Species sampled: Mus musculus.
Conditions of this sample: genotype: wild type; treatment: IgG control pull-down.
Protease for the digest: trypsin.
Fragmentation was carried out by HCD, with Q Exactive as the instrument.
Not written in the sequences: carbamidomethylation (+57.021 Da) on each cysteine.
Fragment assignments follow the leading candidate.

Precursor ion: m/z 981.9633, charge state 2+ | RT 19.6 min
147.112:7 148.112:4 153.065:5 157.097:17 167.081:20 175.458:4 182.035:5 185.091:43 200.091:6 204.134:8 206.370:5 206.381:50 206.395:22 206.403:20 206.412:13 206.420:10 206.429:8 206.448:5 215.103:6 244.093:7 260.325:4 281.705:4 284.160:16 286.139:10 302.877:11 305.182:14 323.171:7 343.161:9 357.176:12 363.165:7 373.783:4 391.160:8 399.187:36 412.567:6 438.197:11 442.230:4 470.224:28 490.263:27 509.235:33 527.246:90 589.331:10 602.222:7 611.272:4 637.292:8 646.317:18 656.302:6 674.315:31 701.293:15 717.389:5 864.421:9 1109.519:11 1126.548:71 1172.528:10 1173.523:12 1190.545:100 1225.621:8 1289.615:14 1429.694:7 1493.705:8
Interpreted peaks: 1190.55 is y11; 527.25 is b6; 1126.55 is y11-CH4SO; 185.09 is b2; 399.19 is b4; 509.24 is b6-H2O; 674.32 is b7; 470.22 is b5; 490.26 is y5; 167.08 is b2-H2O; 646.32 is a7; 157.10 is a2; 284.16 is b3; 701.29 is internal PNDM(ox)QV; 1289.62 is y12; 305.18 is y3; 1173.52 is y11-NH3; 357.18 is internal AVDA; 1172.53 is y11-H2O; 286.14 is internal AVD; 589.33 is y6; 864.42 is y8; 343.16 is internal VDAG; 1225.62 is y12-CH4SO; 1493.71 is y14; 204.13 is y2; 391.16 is internal DAGF; 244.09 is internal DAG; 602.22 is internal PNDM(ox)Q; 147.11 is y1; 656.30 is b7-H2O; 215.10 is internal VD; 717.39 is y7; 442.23 is a5
Possible sequences:
  (ac)-AAVDAGFVPNDM(ox)QVGQTGK - probable, 90%
Mods: acetylation on the N-terminus and oxidation on M12
Mass error: -1.7 ppm
Explained intensity: 75%
Backbone bonds with an ion: 14 of 18
Protein: Electron transfer flavoprotein subunit alpha, mitochondrial (Etfa, Q99LC5)
Location: 250-268
Species: Mus musculus
Measured neutral mass: 1961.912 Da
Residues the ladder does not order: A1-A2, P9-D11, G15-Q16